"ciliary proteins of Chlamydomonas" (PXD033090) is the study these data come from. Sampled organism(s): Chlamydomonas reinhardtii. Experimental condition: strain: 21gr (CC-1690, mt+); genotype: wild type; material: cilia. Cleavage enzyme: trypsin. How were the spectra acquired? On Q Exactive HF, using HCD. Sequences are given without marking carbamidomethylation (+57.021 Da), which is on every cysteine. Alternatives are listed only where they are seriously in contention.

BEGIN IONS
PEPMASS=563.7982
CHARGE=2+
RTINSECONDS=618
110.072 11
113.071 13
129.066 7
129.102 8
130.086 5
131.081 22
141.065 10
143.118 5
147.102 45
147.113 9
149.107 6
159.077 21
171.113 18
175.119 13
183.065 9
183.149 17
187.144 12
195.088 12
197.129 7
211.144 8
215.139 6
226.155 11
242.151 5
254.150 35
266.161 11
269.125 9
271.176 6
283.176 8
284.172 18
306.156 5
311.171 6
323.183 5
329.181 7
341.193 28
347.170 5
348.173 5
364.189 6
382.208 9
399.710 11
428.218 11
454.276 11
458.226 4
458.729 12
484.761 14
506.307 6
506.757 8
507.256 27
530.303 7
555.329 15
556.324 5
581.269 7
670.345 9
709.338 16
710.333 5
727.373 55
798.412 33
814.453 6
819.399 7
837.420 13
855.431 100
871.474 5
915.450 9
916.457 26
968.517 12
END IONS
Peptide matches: {"GTLGAGDTLGHK": "near certain"}
Molecular formula: C47H79N15O17 | Precursor error: +3.6 ppm | Bond coverage: 10 of 11 | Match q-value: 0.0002 | Protein's organism: Chlamydomonas reinhardtii | Measured neutral mass: 1125.582 Da
Peak annotations: y_1 (147.113), y_2 (284.172), y_3 (341.193), y_4 (454.276), y_5 (555.329), y_6 (670.345), y_7 (727.373), y_7++ (364.189), y_8 (798.412), y_8++ (399.710), y_9 (855.431), y_9++ (428.218), y_10 (968.517), y_10++ (484.761), b_2 (159.077), b_4 (329.181), y_1-H2O (129.102), y_1-NH3 (130.086), y_2-H2O (266.161), y_3-H2O (323.183), y_9-H2O (837.420), b_2-H2O (141.065), b_3-H2O (254.150), b_4-H2O (311.171), b_5-H2O (382.208), a_2 (131.081), internal GA (129.066), internal LG-CO (143.118), internal LG (171.113), internal TL-CO (187.144), internal GH (195.088), internal TL-H2O (197.129), internal TL (215.139), internal LGA (242.151), H immonium (110.072)